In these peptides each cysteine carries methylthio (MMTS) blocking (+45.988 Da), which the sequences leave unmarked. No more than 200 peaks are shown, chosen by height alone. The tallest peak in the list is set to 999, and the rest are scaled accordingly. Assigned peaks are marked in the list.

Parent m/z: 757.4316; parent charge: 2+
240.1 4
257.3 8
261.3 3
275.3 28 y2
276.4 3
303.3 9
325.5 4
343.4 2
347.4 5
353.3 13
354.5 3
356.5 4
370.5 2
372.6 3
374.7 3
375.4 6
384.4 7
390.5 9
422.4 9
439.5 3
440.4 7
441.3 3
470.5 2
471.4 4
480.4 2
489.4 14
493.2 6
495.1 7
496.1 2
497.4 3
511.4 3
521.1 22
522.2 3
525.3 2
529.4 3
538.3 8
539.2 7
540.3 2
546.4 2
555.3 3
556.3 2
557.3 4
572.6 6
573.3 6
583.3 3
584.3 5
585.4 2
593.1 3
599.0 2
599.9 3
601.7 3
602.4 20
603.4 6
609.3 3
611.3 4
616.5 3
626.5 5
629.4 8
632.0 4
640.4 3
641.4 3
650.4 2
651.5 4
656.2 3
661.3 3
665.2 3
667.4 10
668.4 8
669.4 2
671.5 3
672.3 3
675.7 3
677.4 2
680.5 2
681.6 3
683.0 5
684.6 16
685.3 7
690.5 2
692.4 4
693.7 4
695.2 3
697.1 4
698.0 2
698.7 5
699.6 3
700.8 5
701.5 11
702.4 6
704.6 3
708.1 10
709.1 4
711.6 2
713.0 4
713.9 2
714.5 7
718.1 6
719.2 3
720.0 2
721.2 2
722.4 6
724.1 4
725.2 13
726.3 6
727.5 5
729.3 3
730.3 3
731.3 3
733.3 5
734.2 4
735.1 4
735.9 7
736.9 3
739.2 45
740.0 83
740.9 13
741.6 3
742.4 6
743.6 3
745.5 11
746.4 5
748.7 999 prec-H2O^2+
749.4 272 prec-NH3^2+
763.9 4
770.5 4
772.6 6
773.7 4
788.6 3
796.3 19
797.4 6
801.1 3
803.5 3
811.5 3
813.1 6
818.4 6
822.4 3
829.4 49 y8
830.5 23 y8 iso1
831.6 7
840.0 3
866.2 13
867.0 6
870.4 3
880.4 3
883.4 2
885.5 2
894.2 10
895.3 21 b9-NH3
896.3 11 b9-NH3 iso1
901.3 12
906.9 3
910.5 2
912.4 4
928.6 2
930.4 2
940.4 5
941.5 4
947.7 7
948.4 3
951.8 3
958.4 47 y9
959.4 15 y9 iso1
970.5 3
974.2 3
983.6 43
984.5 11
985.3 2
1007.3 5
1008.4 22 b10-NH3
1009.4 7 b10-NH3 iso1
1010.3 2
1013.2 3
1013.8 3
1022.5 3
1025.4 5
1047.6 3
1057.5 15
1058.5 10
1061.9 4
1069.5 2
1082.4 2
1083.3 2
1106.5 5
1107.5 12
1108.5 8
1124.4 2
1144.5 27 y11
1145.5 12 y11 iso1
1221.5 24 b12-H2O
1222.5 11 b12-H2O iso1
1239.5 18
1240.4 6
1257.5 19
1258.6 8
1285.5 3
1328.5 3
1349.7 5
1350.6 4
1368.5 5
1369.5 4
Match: QQLSVEGAVIVDKK [0.99]
Elemental formula: C66H116N18O22 | Calculated monoisotopic mass: 1512.8512 Da | Precursor mass error: -1.7 ppm | Share of listed intensity explained: 59% | Backbone bonds with an ion: 4 of 13 | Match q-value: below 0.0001 | Measured neutral mass: 1512.849 Da

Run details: Derived from Bemisia tabaci. Digestion enzyme: trypsin. The peptides were measured on LTQ Orbitrap Velos. MS2 resolution: low (0.5 m/z tolerance).